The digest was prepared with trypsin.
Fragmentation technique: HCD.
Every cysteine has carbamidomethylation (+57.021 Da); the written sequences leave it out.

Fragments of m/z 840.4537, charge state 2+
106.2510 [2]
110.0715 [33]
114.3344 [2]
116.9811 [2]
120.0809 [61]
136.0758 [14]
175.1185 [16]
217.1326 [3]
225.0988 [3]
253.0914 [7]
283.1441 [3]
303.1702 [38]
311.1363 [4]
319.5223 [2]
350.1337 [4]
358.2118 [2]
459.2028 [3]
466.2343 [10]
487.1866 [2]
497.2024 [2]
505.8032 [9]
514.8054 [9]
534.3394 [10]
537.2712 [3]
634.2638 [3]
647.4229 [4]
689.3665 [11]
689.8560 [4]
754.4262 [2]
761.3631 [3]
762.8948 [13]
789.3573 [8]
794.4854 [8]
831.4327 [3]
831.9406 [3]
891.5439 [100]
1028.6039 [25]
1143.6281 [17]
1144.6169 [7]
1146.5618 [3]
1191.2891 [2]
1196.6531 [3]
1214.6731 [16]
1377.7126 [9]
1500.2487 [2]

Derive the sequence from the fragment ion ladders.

Neutral precursor mass: 1678.893 Da, from m/z 840.4537 at charge 2+.

y ions, from the C-terminus, starting at water plus a proton (19.018):
y1 175.1185: +156.1007 = R
y ion 534.3394: +359.2209 = residues not identified by this step
y ion 647.4229: +113.0835 = L/I
y ion 794.4854: +147.0625 = F
y ion 891.5439: +97.0585 = P
y ion 1028.6039: +137.0600 = H
y ion 1143.6281: +115.0242 = D
y ion 1214.6731: +71.0450 = A
From the last y ion to the intact peptide (MH+): 465.23 = residues not identified by this step

Reading the b ions from the N-terminus, with a proton (1.007) as the start:
b ion 303.1702: +302.1629 = residues not identified by this step
b ion 466.2343: +163.0641 = Y
b ion 537.2712: +71.0369 = A
b ion 789.3573: +252.0861 = a gap consistent with D + H
b ion 1146.5618: +357.2045 = residues not identified by this step

From these steps alone: <gap 302.1629>YADHPFL<gap 359.2209>R. Any L could be I.

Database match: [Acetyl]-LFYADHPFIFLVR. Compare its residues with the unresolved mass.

Gap 302.1629 -> [Acetyl]-LF (302.163)
Gap 359.2209 -> FLV (359.221)
Its calculated mass is 1678.887 Da, and the precursor gives 1678.893.

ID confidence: 99%
Labelled peaks: y1 = 175.1185, y4 = 534.3394, y5 = 647.4229, y6 = 794.4854, y7 = 891.5439, y8 = 1028.6039, y8 2+ = 514.8054, y9 = 1143.6281, y10 = 1214.6731, y11 2+ = 689.3665, y12 2+ = 762.8948, b2 = 303.1702, b3 = 466.2343, b4 = 537.2712, b6 = 789.3573, b9 = 1146.5618, y10-H2O = 1196.6531, a6 = 761.3631, p-NH3 2+ = 831.9406, DH-CO internal = 225.0988, DH internal = 253.0914, FY-CO internal = 283.1441, FY internal = 311.1363, YAD internal = 350.1337, PFI internal = 358.2118, FYAD internal = 497.2024, imm H = 110.0715, imm F = 120.0809, imm Y = 136.0758